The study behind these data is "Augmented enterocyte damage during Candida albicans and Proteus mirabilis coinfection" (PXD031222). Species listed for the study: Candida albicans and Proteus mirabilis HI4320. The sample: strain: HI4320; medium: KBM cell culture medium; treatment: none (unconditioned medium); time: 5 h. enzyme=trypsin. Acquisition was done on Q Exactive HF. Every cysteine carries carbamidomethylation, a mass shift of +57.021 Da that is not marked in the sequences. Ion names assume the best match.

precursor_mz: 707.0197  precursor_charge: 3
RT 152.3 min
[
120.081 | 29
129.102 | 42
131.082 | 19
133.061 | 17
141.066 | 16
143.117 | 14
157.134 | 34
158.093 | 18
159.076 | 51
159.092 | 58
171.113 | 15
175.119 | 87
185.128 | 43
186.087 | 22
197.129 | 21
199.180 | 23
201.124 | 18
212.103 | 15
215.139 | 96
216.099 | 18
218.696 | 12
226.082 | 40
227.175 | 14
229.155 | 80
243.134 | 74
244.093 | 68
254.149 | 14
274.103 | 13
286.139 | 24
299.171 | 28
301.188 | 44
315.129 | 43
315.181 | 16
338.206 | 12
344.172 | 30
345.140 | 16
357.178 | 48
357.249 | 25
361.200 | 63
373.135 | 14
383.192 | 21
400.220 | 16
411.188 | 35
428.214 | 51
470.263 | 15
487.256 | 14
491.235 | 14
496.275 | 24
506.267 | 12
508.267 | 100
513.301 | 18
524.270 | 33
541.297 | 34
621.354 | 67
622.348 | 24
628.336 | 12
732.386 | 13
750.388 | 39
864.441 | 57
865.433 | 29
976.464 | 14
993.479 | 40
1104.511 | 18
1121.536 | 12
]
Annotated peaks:
mz,ion
120.081,Imm-F
131.082,internal-AS-CO
141.066,internal-AS-H2O
157.134,a2
158.093,y1-NH3
159.076,internal-AS
159.092,Imm-W
175.119,y1
185.128,b2
186.087,internal-AN
199.180,internal-LL-CO
215.139,internal-EL-CO
216.099,internal-NE-CO
226.082,internal-NE-H2O
227.175,internal-LL
243.134,internal-EL
244.093,internal-NE
274.103,internal-SAD
299.171,b3
315.129,internal-ANE
344.172,y2-NH3
345.140,internal-ASAD
357.178,internal-NEL
361.200,y2
373.135,internal-DQE
400.220,a4
411.188,b4-NH3
428.214,b4
470.263,internal-NELL
491.235,y3-NH3
508.267,y3
513.301,a5
524.270,b5-NH3
541.297,b5
621.354,y4
732.386,y5-H2O
750.388,y5
864.441,y6
993.479,y7
1104.511,y8-NH3
1121.536,y8
Rank 1: LANELLASADQENELFWR
Estimated confidence: 99%
Mods: none
Theoretical neutral mass: 2118.0382 Da
Share of listed intensity explained: 75%
Backbone bonds with an ion: 12 of 17
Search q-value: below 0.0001
Protein: Peptidase B (pepB, B4EZU1)
Taxon: Proteus mirabilis
Order not shown by the fragments: L1-A2, L6-D10